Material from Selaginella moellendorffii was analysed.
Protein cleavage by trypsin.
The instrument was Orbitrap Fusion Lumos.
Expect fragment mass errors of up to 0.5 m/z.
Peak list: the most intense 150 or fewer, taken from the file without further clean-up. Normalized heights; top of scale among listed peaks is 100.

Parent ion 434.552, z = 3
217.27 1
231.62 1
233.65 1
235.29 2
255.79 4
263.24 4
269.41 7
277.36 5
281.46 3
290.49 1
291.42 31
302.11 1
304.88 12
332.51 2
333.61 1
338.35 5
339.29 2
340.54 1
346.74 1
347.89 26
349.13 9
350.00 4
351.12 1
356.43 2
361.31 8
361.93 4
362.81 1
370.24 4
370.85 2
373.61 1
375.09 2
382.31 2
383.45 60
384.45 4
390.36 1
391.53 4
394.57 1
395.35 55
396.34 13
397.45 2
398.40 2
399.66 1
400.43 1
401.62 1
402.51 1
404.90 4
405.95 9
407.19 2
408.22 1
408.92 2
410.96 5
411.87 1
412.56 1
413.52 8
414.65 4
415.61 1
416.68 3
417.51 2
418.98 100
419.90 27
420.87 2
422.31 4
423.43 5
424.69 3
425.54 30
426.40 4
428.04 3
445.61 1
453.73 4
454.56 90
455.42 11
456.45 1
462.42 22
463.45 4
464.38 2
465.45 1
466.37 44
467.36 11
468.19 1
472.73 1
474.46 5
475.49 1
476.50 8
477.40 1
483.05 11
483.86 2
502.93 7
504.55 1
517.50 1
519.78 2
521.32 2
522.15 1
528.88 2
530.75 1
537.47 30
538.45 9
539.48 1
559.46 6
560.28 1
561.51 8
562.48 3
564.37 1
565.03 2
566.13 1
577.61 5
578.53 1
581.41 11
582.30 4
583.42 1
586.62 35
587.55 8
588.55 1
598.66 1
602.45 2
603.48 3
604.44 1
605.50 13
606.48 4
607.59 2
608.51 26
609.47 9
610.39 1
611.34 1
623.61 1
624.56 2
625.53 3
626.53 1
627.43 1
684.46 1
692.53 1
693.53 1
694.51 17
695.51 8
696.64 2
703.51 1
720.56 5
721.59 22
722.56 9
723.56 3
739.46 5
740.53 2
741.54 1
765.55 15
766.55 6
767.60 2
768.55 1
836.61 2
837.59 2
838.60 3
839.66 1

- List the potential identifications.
  HQM(+15.99)PALAAAGYR, probability 0.99

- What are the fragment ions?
  338.35 y2, 395.35 y3, 466.37 y4, 537.47 y5, 608.51 y6, 304.88 y6^2+, 721.59 y7, 361.31 y7^2+, 581.41 b5, 291.42 b5^2+, 694.51 b6, 347.89 b6^2+, 765.55 b7, 383.45 b7^2+, 836.61 b8, 418.98 b8^2+, 454.56 b9^2+, 483.05 b10^2+, 467.36 y4 13C, 538.45 y5 13C, 582.30 b5 13C, 609.47 y6 13C, 695.51 b6 13C, 722.56 y7 13C, 766.55 b7 13C

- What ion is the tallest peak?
  The annotation at m/z 418.98 is b8^2+, which stands for the first 8 residues (HQMPALAA), charge 2+.